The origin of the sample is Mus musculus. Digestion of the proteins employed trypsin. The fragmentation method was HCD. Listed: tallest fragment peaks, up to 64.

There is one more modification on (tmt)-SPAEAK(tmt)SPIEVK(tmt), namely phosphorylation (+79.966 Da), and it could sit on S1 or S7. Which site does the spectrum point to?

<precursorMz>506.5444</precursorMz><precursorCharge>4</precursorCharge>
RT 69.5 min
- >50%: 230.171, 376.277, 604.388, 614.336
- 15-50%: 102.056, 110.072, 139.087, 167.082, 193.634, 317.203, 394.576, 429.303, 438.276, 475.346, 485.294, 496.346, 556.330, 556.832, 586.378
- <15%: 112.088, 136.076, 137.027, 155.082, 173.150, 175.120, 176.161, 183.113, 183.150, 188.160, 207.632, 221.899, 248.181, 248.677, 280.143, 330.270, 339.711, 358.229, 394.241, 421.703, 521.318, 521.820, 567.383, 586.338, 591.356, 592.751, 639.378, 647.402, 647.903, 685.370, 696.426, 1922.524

On the basis of b1 at 317.203, b3 at 485.294 and b4 at 614.336, the site that fits is S7, not S1. Result: site S7, (tmt)-SPAEAK(tmt)S(ph)PIEVK(tmt).

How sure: firm
Annotated peaks: 102.06 (E immonium); 230.17 (cleaved tag); 317.20 (b1); 376.28 (y1); 475.35 (y2); 485.29 (b3); 521.82 (b6++); 556.33 (b7-H3PO4++); 586.34 (a4); 586.38 (y3-H2O); 604.39 (y3); 614.34 (b4); 685.37 (b5)